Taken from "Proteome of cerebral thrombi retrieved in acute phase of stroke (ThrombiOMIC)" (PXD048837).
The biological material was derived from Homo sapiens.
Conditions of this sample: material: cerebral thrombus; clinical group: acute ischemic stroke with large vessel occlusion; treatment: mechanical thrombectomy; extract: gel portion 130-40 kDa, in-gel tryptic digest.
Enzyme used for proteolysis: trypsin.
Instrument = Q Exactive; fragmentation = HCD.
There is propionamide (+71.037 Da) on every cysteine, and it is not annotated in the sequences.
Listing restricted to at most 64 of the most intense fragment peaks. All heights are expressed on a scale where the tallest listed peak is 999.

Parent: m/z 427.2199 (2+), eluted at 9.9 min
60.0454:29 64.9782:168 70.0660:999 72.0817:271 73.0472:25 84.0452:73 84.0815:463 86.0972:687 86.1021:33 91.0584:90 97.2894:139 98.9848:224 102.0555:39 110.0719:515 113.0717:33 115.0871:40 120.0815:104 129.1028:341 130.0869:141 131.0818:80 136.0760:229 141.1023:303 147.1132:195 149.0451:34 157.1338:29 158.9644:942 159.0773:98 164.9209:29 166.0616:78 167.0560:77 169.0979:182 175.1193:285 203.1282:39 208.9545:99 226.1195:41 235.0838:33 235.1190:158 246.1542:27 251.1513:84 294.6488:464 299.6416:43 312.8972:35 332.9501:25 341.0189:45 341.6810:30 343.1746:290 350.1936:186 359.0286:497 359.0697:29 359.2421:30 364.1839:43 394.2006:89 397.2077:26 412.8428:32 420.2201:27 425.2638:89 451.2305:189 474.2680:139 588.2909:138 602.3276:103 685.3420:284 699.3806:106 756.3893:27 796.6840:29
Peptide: PAPHFER [0.95]
Modified residues: none | Chemical formula: C39H56N12O10 | Monoisotopic mass: 852.4242 Da | Error: +1.2 ppm | Explained intensity: 37% | Bond coverage: 4 of 6 | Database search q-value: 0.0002
Ions assigned:
  175.1193 y1
  451.2305 y3
  588.2909 y4
  294.6488 y4^2
  685.3420 y5
  343.1746 y5^2
  169.0979 b2
  141.1023 a2
  70.0660 immonium P
  84.0452 immonium E-H2O
  102.0555 immonium E
  110.0719 immonium H
  120.0815 immonium F